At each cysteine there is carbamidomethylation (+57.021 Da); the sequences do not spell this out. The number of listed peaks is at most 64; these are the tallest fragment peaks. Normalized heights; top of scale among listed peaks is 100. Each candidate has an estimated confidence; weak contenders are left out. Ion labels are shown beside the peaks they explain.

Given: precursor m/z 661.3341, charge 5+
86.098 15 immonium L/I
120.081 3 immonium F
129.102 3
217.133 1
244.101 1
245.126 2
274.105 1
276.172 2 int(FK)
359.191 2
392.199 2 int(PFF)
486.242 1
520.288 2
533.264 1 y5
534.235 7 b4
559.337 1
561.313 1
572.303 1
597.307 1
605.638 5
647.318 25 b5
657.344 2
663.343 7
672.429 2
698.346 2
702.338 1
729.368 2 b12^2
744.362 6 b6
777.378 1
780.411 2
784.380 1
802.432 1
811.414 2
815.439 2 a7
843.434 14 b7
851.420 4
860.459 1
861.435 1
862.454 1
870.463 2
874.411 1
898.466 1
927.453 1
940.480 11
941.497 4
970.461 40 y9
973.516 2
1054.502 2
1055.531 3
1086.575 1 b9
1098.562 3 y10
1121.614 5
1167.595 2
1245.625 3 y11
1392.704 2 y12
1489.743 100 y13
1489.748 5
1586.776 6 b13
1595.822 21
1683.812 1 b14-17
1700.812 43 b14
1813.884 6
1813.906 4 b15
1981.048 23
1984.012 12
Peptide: DRFDIPVKDEELENLPFFKPEPNSAEAR - 99%
Mods: none
Calculated mass: 3301.6255 Da
Bonds covered: 14 of 27
Measured neutral mass: 3301.634 Da

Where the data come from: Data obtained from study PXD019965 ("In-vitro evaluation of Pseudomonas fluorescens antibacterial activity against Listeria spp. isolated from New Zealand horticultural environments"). Sample origin: Pseudomonas fluorescens. The sample: material: cells; medium: BHI broth; time: 24 h growth; extract: whole-cell lysate, tryptic digest. Digestion: trypsin. These spectra were measured on TripleTOF 6600.